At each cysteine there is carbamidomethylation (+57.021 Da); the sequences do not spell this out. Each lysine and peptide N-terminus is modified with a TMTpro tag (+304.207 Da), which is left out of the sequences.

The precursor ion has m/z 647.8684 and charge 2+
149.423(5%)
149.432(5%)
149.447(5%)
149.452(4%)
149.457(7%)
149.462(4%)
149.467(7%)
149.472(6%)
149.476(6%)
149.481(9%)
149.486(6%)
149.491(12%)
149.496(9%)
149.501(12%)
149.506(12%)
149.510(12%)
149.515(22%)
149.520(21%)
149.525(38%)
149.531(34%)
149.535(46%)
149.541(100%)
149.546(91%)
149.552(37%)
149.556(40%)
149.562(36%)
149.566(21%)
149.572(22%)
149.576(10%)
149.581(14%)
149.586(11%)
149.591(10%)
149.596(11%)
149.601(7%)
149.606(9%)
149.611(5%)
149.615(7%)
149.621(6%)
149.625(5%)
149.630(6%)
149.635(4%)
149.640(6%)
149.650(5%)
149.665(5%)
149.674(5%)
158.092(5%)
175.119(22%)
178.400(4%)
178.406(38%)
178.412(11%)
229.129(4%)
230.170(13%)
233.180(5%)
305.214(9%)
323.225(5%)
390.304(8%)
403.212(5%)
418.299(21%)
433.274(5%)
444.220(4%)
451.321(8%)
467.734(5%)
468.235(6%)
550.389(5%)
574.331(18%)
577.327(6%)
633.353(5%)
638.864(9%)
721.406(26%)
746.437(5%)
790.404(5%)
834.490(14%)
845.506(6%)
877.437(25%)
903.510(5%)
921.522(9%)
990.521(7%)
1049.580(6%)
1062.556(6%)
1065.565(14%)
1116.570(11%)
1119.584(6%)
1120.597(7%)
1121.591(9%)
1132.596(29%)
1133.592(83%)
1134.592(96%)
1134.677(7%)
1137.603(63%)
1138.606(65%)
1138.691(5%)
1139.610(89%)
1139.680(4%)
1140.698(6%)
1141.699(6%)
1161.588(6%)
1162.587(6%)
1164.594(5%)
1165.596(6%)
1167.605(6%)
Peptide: LSSELSQAR
P(correct): 90%
Other contenders: none close
Monoisotopic mass: 1293.7213 Da
Mass error: +0.7 ppm
Bonds covered: 7 of 8
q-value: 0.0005
Protein match: Ezrin (EZR, P15311)
Location: 534-542
Species: Homo sapiens
Cleavage: one end was not made by the enzyme
Peak annotations: b4+ (721.406); y8+ (877.437); y1+ (175.119); b1+ (418.299); y5+ (574.331); b5+ (834.490); b6+ (921.522); whole tag (305.214); precursor-H2O++ (638.864); a1+ (390.304); b7+ (1049.580); y1-NH3+ (158.092); b6-H2O+ (903.510); y7+ (790.404); y2-NH3+ (229.129); y4-NH3+ (444.220)

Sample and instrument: The sample under study is from Homo sapiens. Sample details: strain: HCT116; material: cell lysate; extract: soluble fraction after 48-58 °C heat gradient; multiplexed treatments: water control, O-acetyl-ADP-ribose, ADP-ribose, nicotinamide, NAD, AMP (1 mM each). Digestion of the proteins employed trypsin. Recorded with HCD fragmentation (instrument: Orbitrap Fusion Lumos).